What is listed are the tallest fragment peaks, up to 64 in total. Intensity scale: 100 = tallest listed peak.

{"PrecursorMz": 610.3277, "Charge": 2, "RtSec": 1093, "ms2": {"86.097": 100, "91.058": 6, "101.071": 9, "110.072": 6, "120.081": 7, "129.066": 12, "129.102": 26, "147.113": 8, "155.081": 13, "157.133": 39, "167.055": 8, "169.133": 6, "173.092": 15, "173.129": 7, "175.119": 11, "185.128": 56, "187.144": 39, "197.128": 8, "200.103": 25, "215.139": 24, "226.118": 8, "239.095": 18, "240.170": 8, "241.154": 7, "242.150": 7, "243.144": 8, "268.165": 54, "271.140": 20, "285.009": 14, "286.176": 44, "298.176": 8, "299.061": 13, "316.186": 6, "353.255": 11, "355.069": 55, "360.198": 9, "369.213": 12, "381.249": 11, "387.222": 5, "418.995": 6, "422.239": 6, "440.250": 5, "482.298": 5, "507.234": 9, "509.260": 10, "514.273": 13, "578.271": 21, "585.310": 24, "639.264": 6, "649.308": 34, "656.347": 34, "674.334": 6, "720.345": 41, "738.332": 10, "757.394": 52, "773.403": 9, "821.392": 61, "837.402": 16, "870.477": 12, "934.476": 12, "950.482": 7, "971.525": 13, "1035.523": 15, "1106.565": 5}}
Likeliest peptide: IATLTAAAM(ox)GQR (0.99)
Molecular formula: C50H90N16O17S
Monoisotopic mass: 1218.6391 Da
Precursor mass error: +1.5 ppm
Matched intensity: 69%
Backbone bonds with an ion: 10 of 11
Source protein: Glucose-1-phosphate cytidylyltransferase (rfbF, C7G9D9)
Position in protein: 149-160
Species: Roseburia intestinalis
Residues the ladder does not order: G10-Q11
What each peak is: y1 at 175.119, y3 at 360.198, y4 at 507.234, y5 at 578.271, y6 at 649.308, y7 at 720.345, y8 at 821.392, y9 at 934.476, y10 at 1035.523, y11 at 1106.565, b2 at 185.128, b3 at 286.176, y5-64 at 514.273, y6-64 at 585.310, y7-64 at 656.347, y8-64 at 757.394, y9-64 at 870.477, y10-64 at 971.525, y10-18^2 at 509.260, b3-18 at 268.165, b4-18 at 381.249, b5-18 at 482.298, a2 at 157.133, internal AT-18 at 155.081, internal AT at 173.092, internal TL-28 at 187.144, internal TL-18 at 197.128, internal TL at 215.139, internal TLT-18 at 298.176, internal TLT at 316.186, internal ATLT at 387.222, L/I immonium at 86.097, Q immonium at 101.071

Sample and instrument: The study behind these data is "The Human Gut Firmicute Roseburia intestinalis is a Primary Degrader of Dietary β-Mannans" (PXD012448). The sample is from Roseburia intestinalis L1-82. Sample conditions: strain: L1-82; genome: PRJNA30005; medium: YCFA with 0.5% glucose; time: mid-exponential phase. The proteins had been digested by trypsin. Instrument: Q Exactive (fragmentation by HCD).